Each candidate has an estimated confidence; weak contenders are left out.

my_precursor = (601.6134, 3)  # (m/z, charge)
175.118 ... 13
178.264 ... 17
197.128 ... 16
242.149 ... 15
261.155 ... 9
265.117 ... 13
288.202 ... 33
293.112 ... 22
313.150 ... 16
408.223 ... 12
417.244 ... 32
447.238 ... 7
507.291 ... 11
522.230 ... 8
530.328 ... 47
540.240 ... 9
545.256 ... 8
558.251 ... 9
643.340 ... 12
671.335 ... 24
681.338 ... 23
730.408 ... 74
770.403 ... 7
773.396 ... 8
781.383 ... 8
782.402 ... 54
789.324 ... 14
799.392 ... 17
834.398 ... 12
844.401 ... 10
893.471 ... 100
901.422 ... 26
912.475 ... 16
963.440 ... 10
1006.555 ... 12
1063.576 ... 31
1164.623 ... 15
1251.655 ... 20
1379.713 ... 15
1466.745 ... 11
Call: TDSQLEDLGYC(pam)VFNK (40%)
Measured neutral mass: 1801.818 Da
Labelled peaks:
261.155 → y2+
408.223 → y3+
507.291 → y4+
681.338 → y5+
844.401 → y6+
901.422 → y7+
545.256 → b5+
789.324 → b7+

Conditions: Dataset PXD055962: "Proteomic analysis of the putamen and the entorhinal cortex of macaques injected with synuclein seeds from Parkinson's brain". The sample: organism: Papio (baboon). Proteolysis was carried out with trypsin. Peptides were fragmented with HCD and the spectra were recorded on Orbitrap Fusion Lumos.